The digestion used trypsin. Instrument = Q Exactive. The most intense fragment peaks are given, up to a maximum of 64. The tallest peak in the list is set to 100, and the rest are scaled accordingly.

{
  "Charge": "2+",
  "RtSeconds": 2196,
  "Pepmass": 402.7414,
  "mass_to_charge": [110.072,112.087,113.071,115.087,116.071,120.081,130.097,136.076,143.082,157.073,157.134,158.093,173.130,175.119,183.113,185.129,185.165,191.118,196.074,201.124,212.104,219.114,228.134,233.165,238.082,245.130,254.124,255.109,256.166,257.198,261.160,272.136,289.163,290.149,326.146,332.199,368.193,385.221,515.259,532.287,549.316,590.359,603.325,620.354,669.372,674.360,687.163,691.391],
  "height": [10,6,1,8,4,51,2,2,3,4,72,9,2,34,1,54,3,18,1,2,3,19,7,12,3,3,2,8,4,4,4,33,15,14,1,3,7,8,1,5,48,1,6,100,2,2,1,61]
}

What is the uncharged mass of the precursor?
803.468 Da. Working: subtract the proton mass 1.00728 from the m/z, then multiply by 2.

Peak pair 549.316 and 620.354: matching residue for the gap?
That is a gap of 71.038, so it matches alanine (A) (residue mass 71.037).

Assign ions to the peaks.
112.087 (imm R-NH3); 115.087 (int(AA-CO)); 120.081 (imm F); 143.082 (int(AA)); 157.134 (a_2); 158.093 (y_1-NH3); 175.119 (y_1); 185.129 (b_2); 191.118 (int(AF-CO)); 219.114 (int(AF)); 228.134 (int(IN)); 233.165 (int(FI-CO)); 256.166 (b_3); 261.160 (int(FI)); 272.136 (y_2-NH3); 289.163 (y_2); 290.149 (int(AAF)); 332.199 (int(AFI)); 385.221 (b_4-H2O); 532.287 (y_4-NH3); 549.316 (y_4); 603.325 (y_5-NH3); 620.354 (y_5); 674.360 (y_6-NH3); 691.391 (y_6)

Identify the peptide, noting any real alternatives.
LAAFINR
Confidence: 0.99
Lower-ranked matches: none

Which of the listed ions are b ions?
b2 and b3.

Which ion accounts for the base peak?
That peak, m/z 620.354, is y_5: the last 5 residues (AFINR), charge 1+.